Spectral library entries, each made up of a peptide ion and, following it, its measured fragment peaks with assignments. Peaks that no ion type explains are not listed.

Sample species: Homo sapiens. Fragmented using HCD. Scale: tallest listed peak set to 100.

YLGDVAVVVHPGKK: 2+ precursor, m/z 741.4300
249.159[100.0%] "a2"
934.581[99.1%] "y9"
1205.696[75.9%] "y12"
429.282[62.1%] "y4"
764.476[59.1%] "y7"
863.543[57.2%] "y8"
136.075[46.8%] "immonium Y"
277.153[41.7%] "b2"
449.201[38.9%] "b4"
665.412[36.3%] "y6"
603.355[28.6%] "y12(2+)"
1033.652[26.8%] "y10"
566.338[23.0%] "y5"
619.302[15.3%] "b6"
129.102[14.8%] "y1-H2O"
1053.560[8.5%] "b10"
520.277[7.9%] "a5"
385.206[7.9%] "int(LGDV)"
718.375[7.9%] "b7"
286.139[7.6%] "int(LGD)"
343.159[7.4%] "int(GDVA)"
548.268[6.9%] "b5"
Match confidence: fairly confident, 90%

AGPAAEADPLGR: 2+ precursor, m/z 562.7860
442.275[100.0%] "y4"
828.417[32.5%] "y8"
757.380[28.8%] "y7"
628.339[19.8%] "y6"
226.117[18.0%] "b3"
498.756[16.1%] "y10(2+)"
169.096[12.1%] "int(PA)"
269.159[11.4%] "a4"
899.453[11.4%] "y9"
297.154[11.1%] "b4"
141.102[8.9%] "int(PA-CO)"
211.143[8.3%] "int(PL)"
240.133[8.0%] "int(PAA)"
557.302[7.9%] "y5"
368.191[7.5%] "b5"
340.196[5.2%] "a5"
555.239[4.9%] "int(PAAEAD)"
175.118[4.3%] "y1"
369.174[3.9%] "int(PAAE)"
155.081[3.7%] "int(GP)"
739.372[3.3%] "y7-H2O"
425.248[3.1%] "y4-NH3"
424.264[2.9%] "y4-H2O"
497.229[2.9%] "b6"
350.181[2.5%] "b5-H2O"
183.148[2.4%] "int(PL-CO)"
479.221[2.4%] "b6-H2O"
232.139[2.3%] "y2"
201.086[2.1%] "int(AE)"
127.086[2.0%] "int(GP-CO)"
Match confidence: confident, 99%

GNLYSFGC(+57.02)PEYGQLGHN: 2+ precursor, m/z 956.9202
1014.470[100.0%] "y9"
285.157[89.1%] "b3"
172.072[73.5%] "b2"
1231.514[56.6%] "y11"
257.161[22.3%] "a3"
1465.617[19.2%] "y13"
1628.653[17.2%] "y14"
625.299[15.7%] "y6"
440.229[13.6%] "y4"
788.365[13.0%] "y7"
997.450[12.0%] "y9-NH3"
327.143[11.5%] "y3"
120.081[10.0%] "immonium F"
Match confidence: confident, 99%

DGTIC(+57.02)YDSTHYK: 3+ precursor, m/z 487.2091
136.075[100.0%] "immonium Y"
750.340[99.9%] "y6"
110.071[65.2%] "immonium H"
187.144[57.0%] "int(TI-CO)"
913.403[56.0%] "y7"
537.219[51.3%] "y8(2+)"
635.313[50.6%] "y5"
310.176[40.4%] "y2"
133.043[39.9%] "immonium C(cam)"
1073.438[39.0%] "y8"
447.236[37.8%] "y3"
145.061[37.2%] "a2"
173.056[36.5%] "b2"
215.139[33.1%] "int(TI)"
256.092[24.3%] "b3-H2O"
528.710[22.2%] "y8-NH3(2+)"
548.280[21.6%] "y4"
147.112[21.2%] "y1"
274.101[20.8%] "b3"
528.216[20.1%] "y8-H2O(2+)"
197.128[19.1%] "int(TI-H2O)"
301.128[17.8%] "int(HY)"
129.102[17.1%] "y1-H2O"
369.175[10.1%] "b4-H2O"
Match confidence: confident, 99%

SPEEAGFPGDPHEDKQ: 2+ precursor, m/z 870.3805
753.350[100.0%] "y6"
1022.453[82.1%] "y9"
718.301[26.5%] "b7"
356.144[24.3%] "int(PEE)"
690.306[20.4%] "a7"
1226.537[19.3%] "y11"
314.134[19.1%] "b3"
443.177[17.8%] "b4"
607.283[17.2%] "int(PHEDK)"
700.292[17.1%] "b7-H2O"
185.092[16.1%] "b2"
571.234[15.7%] "b6"
514.214[14.5%] "b5"
157.097[13.1%] "a2"
987.402[12.7%] "b10"
227.102[12.0%] "int(PE)"
1297.582[11.7%] "y12"
479.186[10.6%] "int(DPHE)"
275.171[10.3%] "y2"
553.223[9.3%] "b6-H2O"
235.119[8.7%] "int(PH)"
296.123[8.1%] "b3-H2O"
427.182[8.1%] "int(PEEA)"
519.241[8.0%] "y4"
120.081[7.0%] "immonium F"
1169.525[6.8%] "y10"
390.198[6.8%] "y3"
Match confidence: confident, 99%